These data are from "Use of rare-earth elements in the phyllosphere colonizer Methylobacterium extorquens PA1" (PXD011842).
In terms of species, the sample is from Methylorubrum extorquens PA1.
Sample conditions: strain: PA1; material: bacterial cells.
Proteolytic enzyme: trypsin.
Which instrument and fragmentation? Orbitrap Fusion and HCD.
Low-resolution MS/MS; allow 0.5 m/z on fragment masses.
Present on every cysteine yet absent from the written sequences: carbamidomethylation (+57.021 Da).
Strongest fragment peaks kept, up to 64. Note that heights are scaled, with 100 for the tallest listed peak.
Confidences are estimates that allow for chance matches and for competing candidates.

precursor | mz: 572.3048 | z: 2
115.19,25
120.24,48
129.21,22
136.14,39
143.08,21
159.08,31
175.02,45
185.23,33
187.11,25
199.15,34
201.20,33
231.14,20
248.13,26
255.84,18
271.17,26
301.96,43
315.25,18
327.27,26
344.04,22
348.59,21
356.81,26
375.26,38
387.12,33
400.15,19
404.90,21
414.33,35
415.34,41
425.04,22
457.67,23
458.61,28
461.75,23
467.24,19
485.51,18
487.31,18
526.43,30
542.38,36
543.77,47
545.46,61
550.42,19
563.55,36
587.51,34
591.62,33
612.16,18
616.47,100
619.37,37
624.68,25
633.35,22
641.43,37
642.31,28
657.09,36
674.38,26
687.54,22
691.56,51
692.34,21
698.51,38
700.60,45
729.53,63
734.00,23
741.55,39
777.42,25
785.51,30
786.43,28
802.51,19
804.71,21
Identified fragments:
175.02,y1+
375.26,y3+
545.46,y5+
616.47,y6+
729.53,y7+
187.11,b2+
415.34,b4+
159.08,a2+
563.55,p-H2O++
Call: ADDLLAGLAER (0.99)
Modifications: none | Calculated monoisotopic mass: 1142.5932 Da | Intensity explained: 22% | Cleavages seen: 6 of 10 | Neutral mass: 1142.595 Da